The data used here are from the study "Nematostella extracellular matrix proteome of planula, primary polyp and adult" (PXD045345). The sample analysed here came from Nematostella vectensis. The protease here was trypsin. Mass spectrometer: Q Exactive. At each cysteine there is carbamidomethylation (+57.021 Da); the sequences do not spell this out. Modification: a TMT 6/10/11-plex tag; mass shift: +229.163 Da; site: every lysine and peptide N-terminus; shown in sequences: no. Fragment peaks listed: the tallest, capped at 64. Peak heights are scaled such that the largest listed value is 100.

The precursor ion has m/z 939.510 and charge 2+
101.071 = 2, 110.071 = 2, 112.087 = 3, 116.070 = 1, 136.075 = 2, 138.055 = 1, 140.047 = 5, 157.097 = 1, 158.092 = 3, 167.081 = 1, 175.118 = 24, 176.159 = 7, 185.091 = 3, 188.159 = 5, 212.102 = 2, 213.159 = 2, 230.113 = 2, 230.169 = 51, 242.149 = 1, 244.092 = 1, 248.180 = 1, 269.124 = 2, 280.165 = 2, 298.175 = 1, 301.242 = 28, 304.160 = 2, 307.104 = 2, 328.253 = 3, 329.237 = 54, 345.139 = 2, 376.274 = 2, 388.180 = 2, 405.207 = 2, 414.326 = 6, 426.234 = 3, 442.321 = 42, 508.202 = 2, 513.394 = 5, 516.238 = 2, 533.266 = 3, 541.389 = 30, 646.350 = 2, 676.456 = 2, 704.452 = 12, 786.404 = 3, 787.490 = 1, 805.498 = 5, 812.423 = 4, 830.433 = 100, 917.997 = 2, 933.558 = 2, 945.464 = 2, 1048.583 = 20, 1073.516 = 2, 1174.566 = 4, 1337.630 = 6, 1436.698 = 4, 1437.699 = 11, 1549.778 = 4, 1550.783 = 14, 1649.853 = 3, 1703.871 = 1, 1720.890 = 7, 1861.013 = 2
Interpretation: VIVYTQDPSIQTER
Probability correct: 99%
Mods: only the fixed ones; Molecular formula: C80[13C]4H137N20[15N]O27; Theoretical neutral mass: 1877.0097 Da; Backbone bonds with an ion: 12 of 13; Organism: Nematostella vectensis; Neutral mass: 1877.005 Da
Peaks accounted for: 830.43 = y7 | 329.24 = b1 | 230.17 = tag ion | 442.32 = b2 | 541.39 = b3 | 301.24 = a1 | 175.12 = y1 | 1048.58 = b7 | 704.45 = b4 | 414.33 = a2 | 1337.63 = y11 | 805.50 = b5 | 513.39 = a3 | 1174.57 = y10 | 812.42 = y7-H2O | 1436.70 = y12 | 1549.78 = y13 | 185.09 = internal PS | 158.09 = y1-NH3 | 426.23 = internal PSIQ | 533.27 = y4 | 112.09 = R-NH3 immonium | 933.56 = b6 | 345.14 = internal TQD | 304.16 = y2 | 388.18 = y3-NH3 | 405.21 = y3 | 136.08 = Y immonium | 945.46 = y8 | 101.07 = Q immonium | 676.46 = a4 | 516.24 = y4-NH3 | 1073.52 = y9 | 280.17 = internal PSI-H2O | 212.10 = internal TQ-H2O | 646.35 = y5 | 213.16 = internal IV | 230.11 = internal TQ | 508.20 = internal YTQD | 298.18 = internal PSI | 244.09 = internal QD | 167.08 = internal PS-H2O | 157.10 = internal PS-CO | 787.49 = b5-H2O | 242.15 = internal IQ